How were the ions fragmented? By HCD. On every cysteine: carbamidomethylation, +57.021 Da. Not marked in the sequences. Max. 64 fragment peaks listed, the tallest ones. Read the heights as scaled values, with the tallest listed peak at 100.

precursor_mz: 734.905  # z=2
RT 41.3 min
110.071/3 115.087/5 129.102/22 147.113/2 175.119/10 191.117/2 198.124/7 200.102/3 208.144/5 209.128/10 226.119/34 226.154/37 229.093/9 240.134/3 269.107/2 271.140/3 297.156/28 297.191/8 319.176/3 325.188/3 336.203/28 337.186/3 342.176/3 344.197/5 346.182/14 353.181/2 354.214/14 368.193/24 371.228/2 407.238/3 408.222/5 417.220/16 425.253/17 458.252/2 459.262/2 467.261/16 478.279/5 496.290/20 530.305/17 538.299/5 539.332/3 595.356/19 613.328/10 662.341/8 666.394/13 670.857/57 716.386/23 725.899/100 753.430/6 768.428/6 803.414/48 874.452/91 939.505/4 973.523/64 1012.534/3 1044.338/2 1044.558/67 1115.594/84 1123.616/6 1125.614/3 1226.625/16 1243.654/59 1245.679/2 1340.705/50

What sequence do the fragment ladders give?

Precursor m/z = 734.905, charge = 2+, neutral mass = 1467.795 Da.

y-ion ladder, read starting at the C-terminus, from H2O plus a proton (19.018):
y1 175.119: +156.101 = R
y(n) 346.182: +171.063 = possibly G + N (order not shown)
y(n) 417.220: +71.038 = A
y(n) 530.305: +113.085 = L/I
y(n) 716.386: +186.081 = W
y(n) 803.414: +87.028 = S
y(n) 874.452: +71.038 = A
y(n) 973.523: +99.071 = V
y(n) 1044.558: +71.035 = A
y(n) 1115.594: +71.036 = A
y(n) 1243.654: +128.060 = Q
y(n) 1340.705: +97.051 = P
End of the y ladder to MH+: 128.10 = K

b ions, from the N-terminus, starting at a proton (1.007):
b2 226.154: +225.147 = possibly K + P (order not shown)
b3 354.214: +128.060 = Q
b4 425.253: +71.039 = A
b5 496.290: +71.037 = A
b6 595.356: +99.066 = V
b7 666.394: +71.038 = A
b8 753.430: +87.036 = S
b9 939.505: +186.075 = W
b11 1123.616: +184.111 = possibly A + L/I (order not shown)

That gives KPQAAVASWLA{171.063}R; these steps do not settle the rest. L stands for leucine or isoleucine, which have the same mass.

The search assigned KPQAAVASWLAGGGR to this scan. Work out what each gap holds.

171.063: GGG, 171.064 by calculation
Its calculated mass is 1467.795 Da, and the precursor gives 1467.795.

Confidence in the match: secure
Labelled peaks:
| m/z | ion |
|---|---|
| 175.119 | y1 |
| 198.124 | PQ-CO internal |
| 200.102 | QA internal |
| 208.144 | b2-H2O |
| 209.128 | b2-NH3 |
| 226.119 | PQ internal |
| 226.154 | b2 |
| 271.140 | QAA internal |
| 297.156 | PQA internal |
| 325.188 | b7-NH3²⁺ |
| 336.203 | b3-H2O |
| 337.186 | b3-NH3 |
| 346.182 | y4 |
| 354.214 | b3 |
| 368.193 | PQAA internal |
| 407.238 | b4-H2O |
| 408.222 | b4-NH3 |
| 417.220 | y5 |
| 425.253 | b4 |
| 467.261 | PQAAV internal |
| 478.279 | b5-H2O |
| 496.290 | b5 |
| 530.305 | y6 |
| 538.299 | PQAAVA internal |
| 595.356 | b6 |
| 613.328 | y13-H2O²⁺ |
| 662.341 | y14-NH3²⁺ |
| 666.394 | b7 |
| 670.857 | y14²⁺ |
| 716.386 | y7 |
| 725.899 | parent-H2O²⁺ |
| 753.430 | b8 |
| 803.414 | y8 |
| 874.452 | y9 |
| 939.505 | b9 |
| 973.523 | y10 |
| 1044.558 | y11 |
| 1115.594 | y12 |
| 1123.616 | b11 |
| 1226.625 | y13-NH3 |
| 1243.654 | y13 |
| 1340.705 | y14 |